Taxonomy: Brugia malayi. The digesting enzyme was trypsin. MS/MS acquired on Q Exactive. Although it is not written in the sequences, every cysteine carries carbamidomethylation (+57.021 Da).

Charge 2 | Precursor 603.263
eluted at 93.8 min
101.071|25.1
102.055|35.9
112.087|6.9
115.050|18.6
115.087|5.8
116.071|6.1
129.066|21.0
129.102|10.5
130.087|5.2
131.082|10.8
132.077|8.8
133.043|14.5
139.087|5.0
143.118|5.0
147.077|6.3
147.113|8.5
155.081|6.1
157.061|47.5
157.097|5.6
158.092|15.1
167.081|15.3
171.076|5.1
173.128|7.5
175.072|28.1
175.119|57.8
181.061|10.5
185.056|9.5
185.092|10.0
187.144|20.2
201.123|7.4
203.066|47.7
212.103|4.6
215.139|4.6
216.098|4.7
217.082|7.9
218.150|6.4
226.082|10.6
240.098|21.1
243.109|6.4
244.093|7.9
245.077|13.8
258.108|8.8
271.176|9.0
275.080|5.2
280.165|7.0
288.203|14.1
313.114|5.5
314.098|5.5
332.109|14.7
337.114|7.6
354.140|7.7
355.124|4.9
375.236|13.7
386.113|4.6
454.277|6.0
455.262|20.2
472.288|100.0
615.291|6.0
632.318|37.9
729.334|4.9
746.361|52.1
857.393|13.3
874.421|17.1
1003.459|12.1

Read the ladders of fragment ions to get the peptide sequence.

For the precursor at m/z 603.263 in charge state 2+, the neutral mass is 1204.511 Da.

y ions: C-terminus first, starting mass water plus a proton (19.018):
y1 175.119: +156.101 = R
y2 288.203: +113.084 = L/I
y3 375.236: +87.033 = S
y4 472.288: +97.052 = P
y5 632.318: +160.030 = C(+57.02)
y6 746.361: +114.043 = N
y7 874.421: +128.060 = Q
y8 1003.459: +129.038 = E
Subtract the last y ion from the whole peptide (MH+): 202.06 = a mass that would fit A + M, or D + S

With a proton (1.007) as the starting point, the b ladder from the N-terminus reads:
b2 203.066: +202.059 = a mass that would fit A + M, or D + S
b3 332.109: +129.043 = E

Partial sequence: {202.059}EQNCPSLR. Each L may be isoleucine.

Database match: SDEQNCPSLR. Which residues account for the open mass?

202.059 Da is SD, whose residues add up to 202.059.
Whole peptide: calculated 1204.514 Da, measured 1204.511.

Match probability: 99%
Matched peaks: 101.071 = immonium Q, 102.055 = immonium E, 112.087 = immonium R-NH3, 133.043 = immonium C(cam), 157.097 = int. PS-CO, 158.092 = y1-NH3, 167.081 = int. PS-H2O, 173.128 = int. SL-CO, 175.072 = a2, 175.119 = y1, 185.056 = b2-H2O, 185.092 = int. PS, 201.123 = int. SL, 203.066 = b2, 217.082 = int. DE-CO, 240.098 = int. EQ-H2O, 243.109 = int. QN, 245.077 = int. DE, 258.108 = int. EQ, 271.176 = y2-NH3, 275.080 = int. NC, 288.203 = y2, 314.098 = b3-H2O, 332.109 = b3, 375.236 = y3, 454.277 = y4-H2O, 455.262 = y4-NH3, 472.288 = y4, 615.291 = y5-NH3, 632.318 = y5, 729.334 = y6-NH3, 746.361 = y6, 857.393 = y7-NH3, 874.421 = y7, 1003.459 = y8